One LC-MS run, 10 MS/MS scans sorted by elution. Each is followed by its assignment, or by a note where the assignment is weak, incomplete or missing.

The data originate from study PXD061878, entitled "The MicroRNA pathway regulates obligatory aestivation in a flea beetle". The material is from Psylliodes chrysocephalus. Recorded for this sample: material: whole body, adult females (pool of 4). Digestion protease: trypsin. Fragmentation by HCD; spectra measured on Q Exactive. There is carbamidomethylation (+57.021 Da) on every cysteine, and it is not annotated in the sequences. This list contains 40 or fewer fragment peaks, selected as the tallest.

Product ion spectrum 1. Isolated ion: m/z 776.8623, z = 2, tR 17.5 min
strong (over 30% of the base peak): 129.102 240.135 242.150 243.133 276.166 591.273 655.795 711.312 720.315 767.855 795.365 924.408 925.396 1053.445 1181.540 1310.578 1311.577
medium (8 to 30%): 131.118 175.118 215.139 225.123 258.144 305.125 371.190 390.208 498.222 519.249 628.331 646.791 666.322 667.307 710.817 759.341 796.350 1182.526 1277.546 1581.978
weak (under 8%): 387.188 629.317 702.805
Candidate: IQ[Deamidated]EKEEEFENTR
Assignment confidence: leaning, 75%
Next best: IQEKEEEFENTR at M+1 - doubtful, 25%
Deamidation and a 13C precursor both add about 1 Da.
Identified fragments (best match):
mz,ion
175.118,y_1
276.166,y_2
390.208,y_3
519.249,y_4
666.322,y_5
795.365,y_6
924.408,y_7
1053.445,y_8
1181.540,y_9
591.273,y_9^2+
1310.578,y_10
655.795,y_10^2+
720.315,y_11^2+
243.133,b_2
629.317,b_5
1277.546,b_10
646.791,y_10-18^2+
711.312,y_11-18^2+
225.123,b_2-18
215.139,a_2
767.855,prec-18^2+
240.135,int EK-18
258.144,int EK
387.188,int Q[Deamidated]EK
1311.577,y_10 isotope

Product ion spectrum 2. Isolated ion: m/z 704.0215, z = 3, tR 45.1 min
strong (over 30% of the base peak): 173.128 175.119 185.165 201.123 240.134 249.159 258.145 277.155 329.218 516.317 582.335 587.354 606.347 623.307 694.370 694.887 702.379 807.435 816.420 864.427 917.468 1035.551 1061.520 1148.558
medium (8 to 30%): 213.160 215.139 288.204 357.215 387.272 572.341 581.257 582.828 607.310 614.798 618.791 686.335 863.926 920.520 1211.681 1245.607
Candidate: LSGVSYIGSPSGSTNDAEVIR at M+1
Assignment confidence: confident, 99%
Mods: none
Chemical formula: C89H145N25O34
Calculated monoisotopic mass: 2108.0386 Da
Share of listed intensity explained: 65%
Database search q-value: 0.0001
Identified fragments:
mz,ion
175.119,y_1
288.204,y_2
387.272,y_3
516.317,y_4
587.354,y_5
702.379,y_6
816.420,y_7
917.468,y_8
1061.520,y_10
1148.558,y_11
1245.607,y_12
623.307,y_12^2+
201.123,b_2
258.145,b_3
357.215,b_4
607.310,b_6
614.798,y_12-17^2+
686.335,y_14-18^2+
240.134,b_3-18
173.128,a_2
329.218,a_4
185.165,int VI-28
213.160,int VI
249.159,int YI-28
277.155,int YI

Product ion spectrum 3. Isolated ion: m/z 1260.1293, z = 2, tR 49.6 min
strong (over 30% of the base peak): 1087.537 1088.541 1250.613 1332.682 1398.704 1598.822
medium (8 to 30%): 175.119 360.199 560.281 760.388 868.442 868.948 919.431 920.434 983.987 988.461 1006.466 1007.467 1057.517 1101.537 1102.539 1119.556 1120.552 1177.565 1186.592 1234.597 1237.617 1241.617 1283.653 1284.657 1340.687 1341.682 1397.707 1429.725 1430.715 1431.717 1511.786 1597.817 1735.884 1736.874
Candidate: VGTFFTEHSLGGPVPTETVAENAR at M+3
Assignment confidence: fairly confident, 90%
Mods: none
Chemical formula: C111H170N30O37
Calculated monoisotopic mass: 2515.2343 Da
Share of listed intensity explained: 57%
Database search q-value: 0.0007
Identified fragments:
mz,ion
175.119,y_1
360.199,y_3
560.281,y_5
760.388,y_7
1087.537,y_10
1186.592,y_11
1283.653,y_12
1340.687,y_13
1397.707,y_14
1597.817,y_16
919.431,b_8
1006.466,b_9
1119.556,b_10
1429.725,b_14
988.461,b_9-18
1101.537,b_10-18
920.434,b_18-18^2+
1007.467,b_9 isotope
1088.541,y_10 isotope
1102.539,b_10-18 isotope
1120.552,b_10 isotope
1284.657,y_12 isotope
1341.682,y_13 isotope
1398.704,y_14 isotope
1598.822,y_16 isotope

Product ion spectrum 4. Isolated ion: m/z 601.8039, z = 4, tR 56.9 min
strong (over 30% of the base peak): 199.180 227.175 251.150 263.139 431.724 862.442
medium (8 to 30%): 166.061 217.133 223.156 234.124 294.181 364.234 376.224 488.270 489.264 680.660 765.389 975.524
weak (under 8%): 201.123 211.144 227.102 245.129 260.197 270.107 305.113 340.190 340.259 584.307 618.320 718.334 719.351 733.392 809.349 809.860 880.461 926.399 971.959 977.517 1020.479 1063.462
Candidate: IHIPGDFSVHADHPFFYYIK at M+1
Assignment confidence: fairly confident, 90%
Mods: none
Chemical formula: C118H159N27O28
Calculated monoisotopic mass: 2402.1848 Da
Share of listed intensity explained: 26%
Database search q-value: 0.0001
Identified fragments:
mz,ion
260.197,y_2
733.392,y_5
880.461,y_6
977.517,y_7
489.264,y_7^2+
719.351,y_11^2+
971.959,y_16^2+
1020.479,y_17^2+
680.660,y_17^3+
251.150,b_2
364.234,b_3
223.156,a_2
270.107,int PGD

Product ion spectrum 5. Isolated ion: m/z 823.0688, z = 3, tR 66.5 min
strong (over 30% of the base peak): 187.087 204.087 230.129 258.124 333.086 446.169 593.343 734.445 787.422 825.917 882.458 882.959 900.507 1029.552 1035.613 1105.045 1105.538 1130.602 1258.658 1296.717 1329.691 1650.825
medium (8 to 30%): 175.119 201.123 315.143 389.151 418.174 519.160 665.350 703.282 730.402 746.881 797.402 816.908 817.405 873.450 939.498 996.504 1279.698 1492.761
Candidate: AWGCDIIGTYAQTELGHGTFIR at M+1
Assignment confidence: confident, 99%
Mods: only the fixed ones
Chemical formula: C110H164N30O33S
Calculated monoisotopic mass: 2465.1798 Da
Share of listed intensity explained: 76%
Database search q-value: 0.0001
Identified fragments:
mz,ion
175.119,y_1
593.343,y_5
730.402,y_6
787.422,y_7
900.507,y_8
1029.552,y_9
1130.602,y_10
1258.658,y_11
1329.691,y_12
665.350,y_12^2+
1492.761,y_13
746.881,y_13^2+
797.402,y_14^2+
1650.825,y_15
825.917,y_15^2+
882.458,y_16^2+
996.504,y_18^2+
1105.045,y_20^2+
258.124,b_2
315.143,b_3
703.282,b_6
816.908,y_15-18^2+
817.405,y_15-17^2+
873.450,y_16-18^2+
230.129,a_2
333.086,int GCD
389.151,int CDI
446.169,int GCDI
882.959,y_16^2+ isotope
1105.538,y_20^2+ isotope

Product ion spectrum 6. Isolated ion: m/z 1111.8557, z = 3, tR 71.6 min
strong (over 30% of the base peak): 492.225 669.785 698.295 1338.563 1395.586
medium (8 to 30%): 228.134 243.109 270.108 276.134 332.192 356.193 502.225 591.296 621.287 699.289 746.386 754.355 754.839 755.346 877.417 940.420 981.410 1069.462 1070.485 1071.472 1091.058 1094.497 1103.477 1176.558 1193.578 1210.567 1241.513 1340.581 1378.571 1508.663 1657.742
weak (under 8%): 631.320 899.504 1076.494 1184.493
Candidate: LTYNESTGDIVFQINQIGPGDEGEYVCNAK at M+2
Assignment confidence: leaning, 80%
Next best: LTYNESTGDIVFQIN[Deamidated]QIGPGDEGEYVCNAK at M+1 - doubtful, 15%
Deamidation and a 13C precursor both add about 1 Da.
Identified fragments (best match):
mz,ion
332.192,y_3
492.225,y_4
591.296,y_5
754.355,y_6
940.420,y_8
1069.462,y_9
1184.493,y_10
1241.513,y_11
1338.563,y_12
669.785,y_12^2+
1395.586,y_13
698.295,y_13^2+
1508.663,y_14
754.839,y_14^2+
621.287,b_5
981.410,b_9
1094.497,b_10
1193.578,b_11
1378.571,y_13-17
1076.494,b_10-18
1176.558,b_11-17
228.134,int IN
243.109,int NQ
270.108,int PGD
276.134,int FQ
356.193,int QIN
755.346,y_14^2+ isotope

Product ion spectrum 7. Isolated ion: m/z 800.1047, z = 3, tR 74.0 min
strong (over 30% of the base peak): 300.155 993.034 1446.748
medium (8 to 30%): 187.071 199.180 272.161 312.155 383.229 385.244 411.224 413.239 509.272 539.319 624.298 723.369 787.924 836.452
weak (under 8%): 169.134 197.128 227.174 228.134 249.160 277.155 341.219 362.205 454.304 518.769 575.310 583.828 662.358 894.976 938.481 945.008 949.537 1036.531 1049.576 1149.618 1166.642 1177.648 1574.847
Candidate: GELIPVDVKPGDEVILVDFGGTK at M+1
Assignment confidence: confident, 99%
Mods: none
Chemical formula: C109H177N25O35
Calculated monoisotopic mass: 2396.2839 Da
Share of listed intensity explained: 85%
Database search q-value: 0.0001
Identified fragments:
mz,ion
362.205,y_4
509.272,y_5
624.298,y_6
723.369,y_7
836.452,y_8
949.537,y_9
1177.648,y_11
1446.748,y_14
1574.847,y_15
787.924,y_15^2+
894.976,y_17^2+
993.034,y_19^2+
1049.576,y_20^2+
187.071,b_2
300.155,b_3
413.239,b_4
272.161,a_3
385.244,a_4
169.134,int PV-28
197.128,int PV
199.180,int LI-28
227.174,int LI
312.155,int PVD
411.224,int PVDV
539.319,int PVDVK

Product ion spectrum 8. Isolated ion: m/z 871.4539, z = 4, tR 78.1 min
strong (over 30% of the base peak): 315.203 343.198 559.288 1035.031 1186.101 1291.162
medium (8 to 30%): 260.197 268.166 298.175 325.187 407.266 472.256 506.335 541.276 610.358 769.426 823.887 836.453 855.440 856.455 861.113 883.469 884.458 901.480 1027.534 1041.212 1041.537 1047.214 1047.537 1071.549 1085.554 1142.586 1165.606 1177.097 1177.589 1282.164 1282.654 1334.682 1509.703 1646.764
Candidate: TAGIPAVGFSPISNTPVLLHDNDESLNTDVFLK at M+1
Assignment confidence: fairly confident, 90%
Mods: none
Chemical formula: C156H245N39O51
Calculated monoisotopic mass: 3480.7777 Da
Share of listed intensity explained: 83%
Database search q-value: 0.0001
Identified fragments:
mz,ion
260.197,y_2
407.266,y_3
506.335,y_4
836.453,y_7
1165.606,y_10
1509.703,y_13
1646.764,y_14
823.887,y_14^2+
1035.031,y_18^2+
1085.554,y_19^2+
1142.586,y_20^2+
1186.101,y_21^2+
1291.162,y_23^2+
861.113,y_23^3+
1334.682,y_24^2+
1047.214,y_29^3+
343.198,b_4
610.358,b_7
901.480,b_10
1177.097,y_21-18^2+
1177.589,y_21-17^2+
1282.164,y_23-18^2+
1282.654,y_23-17^2+
325.187,b_4-18
883.469,b_10-18
315.203,a_4
268.166,int GIP
298.175,int SPI
472.256,int PAVGF
559.288,int PAVGFS

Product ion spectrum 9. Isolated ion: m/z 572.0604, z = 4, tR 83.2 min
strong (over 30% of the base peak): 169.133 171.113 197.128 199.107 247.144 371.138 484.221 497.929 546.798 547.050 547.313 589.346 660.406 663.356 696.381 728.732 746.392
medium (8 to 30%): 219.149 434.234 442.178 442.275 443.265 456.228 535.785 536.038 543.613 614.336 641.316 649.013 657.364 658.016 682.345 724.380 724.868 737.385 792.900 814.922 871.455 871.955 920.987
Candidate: TPVFVLHPIEGVVNALETLAK plus a calcium ion in place of two protons (+37.947 Da), site not determined
Assignment confidence: tentative, 40%
Identified fragments:
mz,ion
641.316,y_12^2+
746.392,y_14^2+
814.922,y_15^2+
543.613,y_15^3+
871.455,y_16^2+
920.987,y_17^2+
614.336,y_17^3+
663.356,y_18^3+
696.381,y_19^3+
728.732,y_20^3+
546.798,y_20^4+
199.107,b_2
737.385,y_14-18^2+
171.113,a_2
443.265,int PVFV
547.050,y_20^4+ isotope
871.955,y_16^2+ isotope

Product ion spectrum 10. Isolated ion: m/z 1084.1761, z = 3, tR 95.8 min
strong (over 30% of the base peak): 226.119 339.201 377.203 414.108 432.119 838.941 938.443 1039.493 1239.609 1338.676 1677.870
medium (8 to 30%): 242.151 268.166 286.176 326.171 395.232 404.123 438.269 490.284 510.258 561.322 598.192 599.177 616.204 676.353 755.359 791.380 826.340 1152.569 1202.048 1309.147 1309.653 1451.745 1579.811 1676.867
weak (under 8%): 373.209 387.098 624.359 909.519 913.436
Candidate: CSN[Deamidated]SPSPLDGSLGDWPQLVSLTFDDAITEK
Assignment confidence: fairly confident, 85%
Next best: CSNSPSPLDGSLGDWPQLVSLTFDDAITEK at M+1 - doubtful, 5%
Deamidation and a 13C precursor both add about 1 Da.
Mods: deamidation on N3
Chemical formula: C141H216N34O52S
Calculated monoisotopic mass: 3249.5024 Da
Share of listed intensity explained: 84%
Identified fragments (best match):
mz,ion
377.203,y_3
490.284,y_4
561.322,y_5
676.353,y_6
791.380,y_7
938.443,y_8
1039.493,y_9
1152.569,y_10
1239.609,y_11
1338.676,y_12
1451.745,y_13
1579.811,y_14
1676.867,y_15
838.941,y_15^2+
1309.147,y_24^2+
432.119,b_4-18
616.204,b_6-18
826.340,b_8-18
226.119,int PQ
242.151,int QL
268.166,int AIT-18
286.176,int AIT
326.171,int PLD
339.201,int PQL
438.269,int PQLV
1309.653,y_24^2+ isotope
1677.870,y_15 isotope